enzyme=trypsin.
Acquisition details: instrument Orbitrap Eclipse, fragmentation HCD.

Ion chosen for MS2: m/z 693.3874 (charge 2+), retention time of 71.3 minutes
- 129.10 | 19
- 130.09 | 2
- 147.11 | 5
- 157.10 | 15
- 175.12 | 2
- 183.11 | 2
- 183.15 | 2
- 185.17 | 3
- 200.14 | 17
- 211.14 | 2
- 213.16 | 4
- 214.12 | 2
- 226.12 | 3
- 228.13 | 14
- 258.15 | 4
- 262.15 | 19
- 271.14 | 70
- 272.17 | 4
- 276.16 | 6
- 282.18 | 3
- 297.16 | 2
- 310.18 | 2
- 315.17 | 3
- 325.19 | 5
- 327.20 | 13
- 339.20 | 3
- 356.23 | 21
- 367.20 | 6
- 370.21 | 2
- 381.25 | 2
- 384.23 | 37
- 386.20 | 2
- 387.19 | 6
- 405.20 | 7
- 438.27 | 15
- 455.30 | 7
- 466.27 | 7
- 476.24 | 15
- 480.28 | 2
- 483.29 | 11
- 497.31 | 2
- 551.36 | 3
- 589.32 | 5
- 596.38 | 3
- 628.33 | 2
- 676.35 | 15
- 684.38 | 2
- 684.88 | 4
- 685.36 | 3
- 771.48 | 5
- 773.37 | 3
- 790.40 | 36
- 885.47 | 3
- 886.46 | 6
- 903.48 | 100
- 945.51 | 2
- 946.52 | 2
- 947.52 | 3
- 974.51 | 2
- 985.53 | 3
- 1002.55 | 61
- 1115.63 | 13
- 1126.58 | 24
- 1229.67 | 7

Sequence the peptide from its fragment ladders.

Converting the precursor at m/z 693.3874 (2+) to neutral mass gives 1384.760 Da.

Reading from the C-terminal end, the y series starts at water plus a proton (19.018):
y1 147.11: +128.09 = K
y2 276.16: +129.05 = E
y3 405.20: +129.04 = E
y4 476.24: +71.04 = A
y5 589.32: +113.08 = L/I
y6 676.35: +87.03 = S
y7 790.40: +114.05 = N
y8 903.48: +113.08 = L/I
y9 1002.55: +99.07 = V
y10 1115.63: +113.08 = L/I
y11 1229.67: +114.04 = N
MH+ minus the last y ion: 156.10 = possibly R, or G + V (order not shown)

For the b series, read from the N-terminus and start from a proton (1.007):
b? 157.10: +156.09 = possibly R, or G + V (order not shown)
b? 271.14: +114.04 = N
b? 384.23: +113.09 = L/I
b? 483.29: +99.06 = V
b? 596.38: +113.09 = L/I

These steps get as far as [gap 156.09]NLVLNSLAEEK, leaving the gaps open. L stands for leucine or isoleucine, which have the same mass.

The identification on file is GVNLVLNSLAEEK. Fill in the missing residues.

GV weighs 156.090, for the gap of 156.09.
Whole peptide: calculated 1384.756 Da, measured 1384.760.

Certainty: 0.99
Peak assignments:
- a2, 129.10
- y1-NH3, 130.09
- y1, 147.11
- b2, 157.10
- internal LV-CO, 185.17
- internal NL-CO, 200.14
- internal LV, 213.16
- internal VN, 214.12
- internal NL, 228.13
- y2-H2O, 258.15
- b3, 271.14
- y2, 276.16
- internal LNS-H2O, 297.16
- internal LNS, 315.17
- internal VNL, 327.20
- a4, 356.23
- b4-NH3, 367.20
- b4, 384.23
- internal NSLA, 386.20
- y3-H2O, 387.19
- y3, 405.20
- a5, 455.30
- b5-NH3, 466.27
- y4, 476.24
- b5, 483.29
- y5, 589.32
- b6, 596.38
- y6, 676.35
- prec-H2O++, 684.38
- prec-NH3++, 684.88
- y7-NH3, 773.37
- y7, 790.40
- y8-H2O, 885.47
- y8-NH3, 886.46
- y8, 903.48
- y9-NH3, 985.53
- y9, 1002.55
- y10, 1115.63
- y11, 1229.67